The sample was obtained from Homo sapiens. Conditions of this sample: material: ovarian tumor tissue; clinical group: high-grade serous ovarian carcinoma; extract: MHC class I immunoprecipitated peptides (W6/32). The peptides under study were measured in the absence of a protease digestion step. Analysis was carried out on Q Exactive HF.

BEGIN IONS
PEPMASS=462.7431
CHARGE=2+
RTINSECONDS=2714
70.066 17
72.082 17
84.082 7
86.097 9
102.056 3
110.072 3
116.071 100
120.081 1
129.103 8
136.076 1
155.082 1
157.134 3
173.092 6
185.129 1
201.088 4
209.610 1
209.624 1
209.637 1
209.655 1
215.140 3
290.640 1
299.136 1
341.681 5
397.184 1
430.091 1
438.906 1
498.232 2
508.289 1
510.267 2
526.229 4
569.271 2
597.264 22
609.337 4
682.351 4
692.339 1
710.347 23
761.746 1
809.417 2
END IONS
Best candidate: AETSHALVP
Confidence: 0.99
Precursor mass error: +0.4 ppm | Explained intensity: 85% | Cleavages seen: 5 of 8 | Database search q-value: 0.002 | Source protein: Modulator of apoptosis 1 (MOAP1, Q96BY2) | Residues: 71-79 | Neutral mass: 923.472 Da
Annotation: imm. P (70.066); imm. V (72.082); imm. L/I (86.097); imm. E (102.056); imm. H (110.072); y1 (116.071); int. AL-CO (157.134); a2 (173.092); int. AL (185.129); b2 (201.088); y2 (215.140); b6++ (299.136); int. TSHA (397.184); a5 (498.232); b5 (526.229); a6 (569.271); b6 (597.264); a7 (682.351); b7-H2O (692.339); b7 (710.347); b8 (809.417)